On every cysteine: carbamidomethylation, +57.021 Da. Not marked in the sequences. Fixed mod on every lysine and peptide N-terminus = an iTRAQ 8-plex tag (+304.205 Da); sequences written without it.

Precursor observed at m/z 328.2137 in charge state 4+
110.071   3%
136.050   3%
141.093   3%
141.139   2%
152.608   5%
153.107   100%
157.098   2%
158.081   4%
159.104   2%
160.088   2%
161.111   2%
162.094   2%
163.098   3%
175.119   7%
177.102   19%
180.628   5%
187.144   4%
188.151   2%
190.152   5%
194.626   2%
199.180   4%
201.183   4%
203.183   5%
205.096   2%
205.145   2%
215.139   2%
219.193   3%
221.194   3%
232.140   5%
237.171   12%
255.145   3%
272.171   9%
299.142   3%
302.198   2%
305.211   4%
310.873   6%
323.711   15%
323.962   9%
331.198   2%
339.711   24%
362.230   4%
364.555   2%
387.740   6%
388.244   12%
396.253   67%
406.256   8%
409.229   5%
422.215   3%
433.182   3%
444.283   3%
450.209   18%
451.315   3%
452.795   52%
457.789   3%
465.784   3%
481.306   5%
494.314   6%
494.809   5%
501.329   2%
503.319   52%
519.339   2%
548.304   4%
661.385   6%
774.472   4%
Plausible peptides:
- TLLLRHPR (confidence 99%)
Modified residues: only the fixed ones
Molecular formula: C52[13C]7H104N19[15N]O13
Bonds covered: 6 of 7
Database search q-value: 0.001
From protein: GYF domain-containing protein (PTTT1_LOCUS45594, A0A8J9SV53)
Position in protein: 544-551
Species: Phaeodactylum tricornutum
Peak annotations:
110.071   3% = Imm-H
136.050   3% = n/a
141.093   3% = n/a
141.139   2% = n/a
152.608   5% = n/a
153.107   100% = n/a
157.098   2% = n/a
158.081   4% = n/a
159.104   2% = n/a
160.088   2% = n/a
161.111   2% = n/a
162.094   2% = n/a
163.098   3% = n/a
175.119   7% = y1
177.102   19% = n/a
180.628   5% = n/a
187.144   4% = n/a
188.151   2% = n/a
190.152   5% = n/a
194.626   2% = n/a
199.180   4% = n/a
201.183   4% = n/a
203.183   5% = n/a
205.096   2% = n/a
205.145   2% = n/a
215.139   2% = n/a
219.193   3% = n/a
221.194   3% = n/a
232.140   5% = n/a
237.171   12% = n/a
255.145   3% = y2-NH3
272.171   9% = y2
299.142   3% = n/a
302.198   2% = y7+++
305.211   4% = whole tag
310.873   6% = n/a
323.711   15% = prec-H2O++++
323.962   9% = prec-NH3++++
331.198   2% = y5-NH3++
339.711   24% = y5++
362.230   4% = n/a
364.555   2% = n/a
387.740   6% = y6-NH3++
388.244   12% = n/a
396.253   67% = y6++
406.256   8% = b1
409.229   5% = y3
422.215   3% = n/a
433.182   3% = n/a
444.283   3% = y7-NH3++
450.209   18% = n/a
451.315   3% = b5++
452.795   52% = y7++
457.789   3% = n/a
465.784   3% = n/a
481.306   5% = n/a
494.314   6% = n/a
494.809   5% = n/a
501.329   2% = b2-H2O
503.319   52% = n/a
519.339   2% = b2
548.304   4% = y4-NH3
661.385   6% = y5-NH3
774.472   4% = y6-NH3

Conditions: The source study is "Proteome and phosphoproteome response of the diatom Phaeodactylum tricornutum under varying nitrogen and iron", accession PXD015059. The sample material stems from Phaeodactylum tricornutum. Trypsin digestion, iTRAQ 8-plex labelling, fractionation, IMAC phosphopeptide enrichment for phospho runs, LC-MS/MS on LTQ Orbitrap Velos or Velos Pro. Proteins were cut into peptides with trypsin. The instrument in this experiment was LTQ Orbitrap Velos.